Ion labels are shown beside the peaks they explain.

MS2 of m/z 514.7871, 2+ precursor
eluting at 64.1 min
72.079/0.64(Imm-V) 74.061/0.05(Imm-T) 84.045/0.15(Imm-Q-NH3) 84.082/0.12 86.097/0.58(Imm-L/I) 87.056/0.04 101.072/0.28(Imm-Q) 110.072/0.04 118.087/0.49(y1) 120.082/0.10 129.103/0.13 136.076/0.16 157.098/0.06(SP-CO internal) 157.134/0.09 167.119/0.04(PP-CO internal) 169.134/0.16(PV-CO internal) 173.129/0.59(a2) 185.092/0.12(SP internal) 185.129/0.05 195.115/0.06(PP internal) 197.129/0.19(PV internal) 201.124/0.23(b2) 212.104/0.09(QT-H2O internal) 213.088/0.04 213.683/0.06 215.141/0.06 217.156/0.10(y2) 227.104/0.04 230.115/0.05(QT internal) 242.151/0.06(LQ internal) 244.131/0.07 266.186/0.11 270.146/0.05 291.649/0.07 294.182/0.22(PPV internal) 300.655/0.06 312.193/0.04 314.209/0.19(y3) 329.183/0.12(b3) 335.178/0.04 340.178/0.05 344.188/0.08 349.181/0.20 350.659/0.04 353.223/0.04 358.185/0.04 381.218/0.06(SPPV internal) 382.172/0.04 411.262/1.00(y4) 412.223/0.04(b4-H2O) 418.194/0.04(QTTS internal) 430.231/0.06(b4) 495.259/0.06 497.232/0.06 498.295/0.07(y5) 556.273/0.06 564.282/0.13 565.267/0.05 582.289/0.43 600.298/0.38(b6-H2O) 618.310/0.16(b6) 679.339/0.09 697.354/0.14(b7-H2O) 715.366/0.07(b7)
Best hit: SLQTTSPPVV, almost certain
PTMs: none
Calculated monoisotopic mass: 1027.5550 Da
Precursor error: +4.5 ppm
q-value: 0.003
Protein match: Serine/threonine-protein kinase 10 (STK10, O94804)
Organism: Homo sapiens
Order not shown by the fragments: S1-L2

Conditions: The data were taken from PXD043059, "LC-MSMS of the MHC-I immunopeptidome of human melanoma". Species of origin: Homo sapiens. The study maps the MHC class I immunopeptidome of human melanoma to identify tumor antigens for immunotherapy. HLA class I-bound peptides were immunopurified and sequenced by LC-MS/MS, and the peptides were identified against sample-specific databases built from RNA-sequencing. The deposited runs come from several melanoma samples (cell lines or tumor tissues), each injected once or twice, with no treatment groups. Experimental condition: extract: MHC class I immunoprecipitated peptides. Sample preparation did not include digestion with a protease. The measurements were made on orbitrap.